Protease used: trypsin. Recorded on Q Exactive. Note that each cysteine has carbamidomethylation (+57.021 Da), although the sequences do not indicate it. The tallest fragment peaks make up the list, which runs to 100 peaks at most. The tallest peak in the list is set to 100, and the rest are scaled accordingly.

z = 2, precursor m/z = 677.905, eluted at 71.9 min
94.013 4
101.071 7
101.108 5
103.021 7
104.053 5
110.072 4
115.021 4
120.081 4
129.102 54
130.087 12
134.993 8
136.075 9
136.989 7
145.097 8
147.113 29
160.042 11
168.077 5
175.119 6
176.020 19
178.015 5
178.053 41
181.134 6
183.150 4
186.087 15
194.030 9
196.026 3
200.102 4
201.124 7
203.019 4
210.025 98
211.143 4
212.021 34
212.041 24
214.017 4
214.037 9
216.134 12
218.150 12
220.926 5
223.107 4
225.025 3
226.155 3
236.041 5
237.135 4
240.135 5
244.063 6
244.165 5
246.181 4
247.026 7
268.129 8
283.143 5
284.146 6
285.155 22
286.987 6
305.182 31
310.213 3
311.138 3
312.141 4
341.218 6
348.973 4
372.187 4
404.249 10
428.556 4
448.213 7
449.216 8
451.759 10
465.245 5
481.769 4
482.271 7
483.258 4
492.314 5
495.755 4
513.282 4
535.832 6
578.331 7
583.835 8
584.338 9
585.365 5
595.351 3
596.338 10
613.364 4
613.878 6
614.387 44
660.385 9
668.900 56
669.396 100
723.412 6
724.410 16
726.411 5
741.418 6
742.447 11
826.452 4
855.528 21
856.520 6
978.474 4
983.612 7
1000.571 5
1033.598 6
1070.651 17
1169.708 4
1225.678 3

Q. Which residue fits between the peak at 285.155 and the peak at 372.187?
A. Taking the difference yields 87.032, in agreement with serine (S), residue mass 87.032.

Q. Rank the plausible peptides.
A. QGVSKLQPLVSAK (confidence 99%)

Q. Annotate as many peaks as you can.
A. 147.113 -> y1 +K; 218.150 -> y2 +A; 305.182 -> y3 +S; 404.249 -> y4 +V; 614.387 -> y6 +PL; 742.447 -> y7 +Q; 855.528 -> y8 +L; 983.612 -> y9 +K; 492.314 -> y9^2+; 1070.651 -> y10 +S; 535.832 -> y10^2+; 1169.708 -> y11 +V; 585.365 -> y11^2+; 613.878 -> y12^2+ +G; 186.087 -> b2 +QG; 285.155 -> b3 +V; 372.187 -> b4 +S; 613.364 -> b6 +KL; 741.418 -> b7 +Q; 129.102 -> y1-18; 130.087 -> y1-17; 201.124 -> y2-17; 168.077 -> b2-18; 268.129 -> b3-17; 482.271 -> b5-18; 483.258 -> b5-17; 595.351 -> b6-18; 596.338 -> b6-17; 723.412 -> b7-18; 1033.598 -> b10-17; 101.071 -> a1; 668.900 -> precursor-18^2+; 669.396 -> precursor-17^2+; 183.150 -> int. PL-28; 211.143 -> int. PL; 216.134 -> int. SK; 310.213 -> int. PLV; 101.108 -> K immonium

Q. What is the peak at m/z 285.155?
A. Peak at m/z 285.155, assigned b3: the first 3 residues (QGV), charge 1+.